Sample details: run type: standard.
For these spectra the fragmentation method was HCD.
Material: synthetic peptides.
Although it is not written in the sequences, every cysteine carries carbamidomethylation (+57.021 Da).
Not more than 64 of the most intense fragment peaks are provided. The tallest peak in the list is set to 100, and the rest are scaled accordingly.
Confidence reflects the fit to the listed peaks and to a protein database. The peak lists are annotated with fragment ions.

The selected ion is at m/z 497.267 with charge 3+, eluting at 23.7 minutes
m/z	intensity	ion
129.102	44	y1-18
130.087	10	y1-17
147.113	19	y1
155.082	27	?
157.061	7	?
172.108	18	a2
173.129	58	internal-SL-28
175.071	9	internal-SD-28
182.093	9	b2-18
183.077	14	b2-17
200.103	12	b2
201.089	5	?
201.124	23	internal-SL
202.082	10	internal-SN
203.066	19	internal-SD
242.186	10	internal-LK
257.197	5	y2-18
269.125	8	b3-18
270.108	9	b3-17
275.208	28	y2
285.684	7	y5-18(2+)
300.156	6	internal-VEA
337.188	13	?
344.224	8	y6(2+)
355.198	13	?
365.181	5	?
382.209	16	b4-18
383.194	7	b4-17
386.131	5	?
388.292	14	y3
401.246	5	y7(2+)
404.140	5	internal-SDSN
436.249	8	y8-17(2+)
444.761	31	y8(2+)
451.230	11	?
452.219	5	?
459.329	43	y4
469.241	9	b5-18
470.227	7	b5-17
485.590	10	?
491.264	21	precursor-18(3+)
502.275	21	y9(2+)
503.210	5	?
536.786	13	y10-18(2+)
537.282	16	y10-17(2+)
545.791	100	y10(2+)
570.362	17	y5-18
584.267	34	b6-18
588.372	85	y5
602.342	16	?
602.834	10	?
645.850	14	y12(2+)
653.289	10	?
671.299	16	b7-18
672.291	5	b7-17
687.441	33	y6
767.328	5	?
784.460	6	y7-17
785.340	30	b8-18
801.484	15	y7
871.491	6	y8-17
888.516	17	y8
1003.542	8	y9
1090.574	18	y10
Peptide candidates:
1. QASLSDSNVEALKK	confident
PTMs: none | Molecular formula: C62H108N18O24 | Precursor neutral mass: 1488.779 Da | Residues the ladder does not order: Q1-A2, S3-L4